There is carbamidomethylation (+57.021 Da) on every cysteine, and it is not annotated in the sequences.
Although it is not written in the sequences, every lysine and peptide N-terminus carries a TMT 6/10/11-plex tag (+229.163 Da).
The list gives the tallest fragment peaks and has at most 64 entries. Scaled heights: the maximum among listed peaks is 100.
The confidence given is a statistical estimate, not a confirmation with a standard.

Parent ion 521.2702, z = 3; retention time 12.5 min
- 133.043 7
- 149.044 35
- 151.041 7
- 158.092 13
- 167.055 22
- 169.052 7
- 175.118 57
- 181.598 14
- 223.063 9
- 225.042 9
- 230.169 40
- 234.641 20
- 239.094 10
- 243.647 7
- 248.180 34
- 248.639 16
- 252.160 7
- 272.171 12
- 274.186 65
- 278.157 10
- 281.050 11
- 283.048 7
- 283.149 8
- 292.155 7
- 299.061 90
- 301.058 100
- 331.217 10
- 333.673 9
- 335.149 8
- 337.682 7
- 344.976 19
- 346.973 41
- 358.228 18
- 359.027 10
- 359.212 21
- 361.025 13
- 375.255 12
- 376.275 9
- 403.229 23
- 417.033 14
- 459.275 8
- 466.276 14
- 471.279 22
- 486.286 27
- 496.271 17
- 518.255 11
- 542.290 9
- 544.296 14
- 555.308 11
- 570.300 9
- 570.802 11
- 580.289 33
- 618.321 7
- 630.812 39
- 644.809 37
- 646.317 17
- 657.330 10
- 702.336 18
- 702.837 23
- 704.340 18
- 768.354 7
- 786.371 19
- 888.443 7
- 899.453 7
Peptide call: QQCIERDEVR (0.99)
Modified residues: only the fixed ones | Calculated mass: 1560.7881 Da | Explained intensity: 33% | Bonds covered: 8 of 9 | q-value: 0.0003 | Protein match: Serine/threonine-protein kinase 32C (Stk32c, D4A3D9) | Position in protein: 128-137 | Precursor neutral mass: 1560.789 Da
Peaks accounted for: 274.186 (y2); 175.118 (y1); 230.169 (whole tag); 644.809 (b8++); 580.289 (b7++); 486.286 (b2); 403.229 (y3); 786.371 (y6-NH3); 358.228 (b1); 646.317 (b3); 158.092 (y1-NH3); 518.255 (y4); 657.330 (y5-NH3); 618.321 (a3); 899.453 (y7-NH3); 337.682 (y5++); 133.043 (C(cam) immonium); 888.443 (b5)

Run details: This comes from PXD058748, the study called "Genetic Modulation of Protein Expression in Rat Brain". Material from Rattus norvegicus was analysed. The sample: material: whole brain. The protein sample was treated with trypsin for digestion. Note that the data were acquired on Orbitrap Fusion with HCD fragmentation.